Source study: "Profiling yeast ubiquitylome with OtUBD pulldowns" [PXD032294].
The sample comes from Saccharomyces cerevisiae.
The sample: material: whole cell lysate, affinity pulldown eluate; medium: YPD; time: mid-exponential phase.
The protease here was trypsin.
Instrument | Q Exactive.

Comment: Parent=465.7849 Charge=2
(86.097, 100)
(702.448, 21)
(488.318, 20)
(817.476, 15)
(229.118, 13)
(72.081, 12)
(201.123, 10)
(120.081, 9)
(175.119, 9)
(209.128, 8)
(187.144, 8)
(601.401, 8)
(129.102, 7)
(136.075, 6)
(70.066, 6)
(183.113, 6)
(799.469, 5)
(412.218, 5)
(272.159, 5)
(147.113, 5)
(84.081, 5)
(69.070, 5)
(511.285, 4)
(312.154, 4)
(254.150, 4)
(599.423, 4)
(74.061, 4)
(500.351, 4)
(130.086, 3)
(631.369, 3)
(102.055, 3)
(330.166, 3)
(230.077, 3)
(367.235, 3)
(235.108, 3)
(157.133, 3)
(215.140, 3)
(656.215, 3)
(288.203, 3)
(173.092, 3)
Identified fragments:
- 175.119: y1 +R
- 288.203: y2 +L
- 488.318: y4 +SL
- 601.401: y5 +I
- 702.448: y6 +T
- 817.476: y7 +D
- 229.118: b2 +ID
- 330.166: b3 +T
- 799.469: y7-18
- 312.154: b3-18
- 201.123: a2
- 187.144: int. TI-28
- 215.140: int. TI
- 74.061: Imm-T
- 86.097: Imm-L/I
Candidate: IDTISLLR [99%]
Mods: none | Chemical formula: C41H75N11O13 | Theoretical neutral mass: 929.5546 Da | Error: +0.7 ppm | Cleavages seen: 6 of 7 | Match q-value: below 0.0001 | Protein's organism: Saccharomyces cerevisiae | Observed mass: 929.555 Da